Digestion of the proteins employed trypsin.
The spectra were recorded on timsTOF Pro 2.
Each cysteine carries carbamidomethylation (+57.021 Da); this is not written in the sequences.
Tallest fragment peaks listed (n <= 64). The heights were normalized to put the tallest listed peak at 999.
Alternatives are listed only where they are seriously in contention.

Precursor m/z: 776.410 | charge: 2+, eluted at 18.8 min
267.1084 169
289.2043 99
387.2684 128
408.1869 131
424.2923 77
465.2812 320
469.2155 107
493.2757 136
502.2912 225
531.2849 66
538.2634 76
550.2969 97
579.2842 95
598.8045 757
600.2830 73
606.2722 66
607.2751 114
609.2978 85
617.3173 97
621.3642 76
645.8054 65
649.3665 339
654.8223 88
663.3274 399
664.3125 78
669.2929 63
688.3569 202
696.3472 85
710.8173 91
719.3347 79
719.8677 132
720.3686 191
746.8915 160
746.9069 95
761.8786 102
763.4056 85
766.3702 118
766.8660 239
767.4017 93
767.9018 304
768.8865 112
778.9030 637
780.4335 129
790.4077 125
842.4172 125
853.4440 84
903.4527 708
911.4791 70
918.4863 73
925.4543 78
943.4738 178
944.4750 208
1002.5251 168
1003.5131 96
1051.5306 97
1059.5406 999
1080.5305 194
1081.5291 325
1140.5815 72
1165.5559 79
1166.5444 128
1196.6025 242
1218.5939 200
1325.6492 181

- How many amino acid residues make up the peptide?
  Residue count: 14.

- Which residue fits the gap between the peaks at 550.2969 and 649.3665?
  Observed 99.0696, residue mass 99.0684, matched to valine (V).

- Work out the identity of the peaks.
  387.2684 y3, 502.2912 y4, 617.3173 y5, 688.3569 y6, 903.4527 y8, 1002.5251 y9, 1059.5406 y10, 1196.6025 y11, 598.8045 y11(2+), 1325.6492 y12, 663.3274 y12(2+), 719.8677 y13(2+), 493.2757 b4, 550.2969 b5, 649.3665 b6, 763.4056 b7, 1165.5559 b11, 654.8223 y12-NH3(2+), 465.2812 a4, 767.4017 precursor-H2O(2+), 767.9018 precursor-NH3(2+), 267.1084 int(EH), 720.3686 y13(2+)+i

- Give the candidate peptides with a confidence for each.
  #1 LIEHGVNTADDLVR (99%)

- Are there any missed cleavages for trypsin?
  No missed cleavages.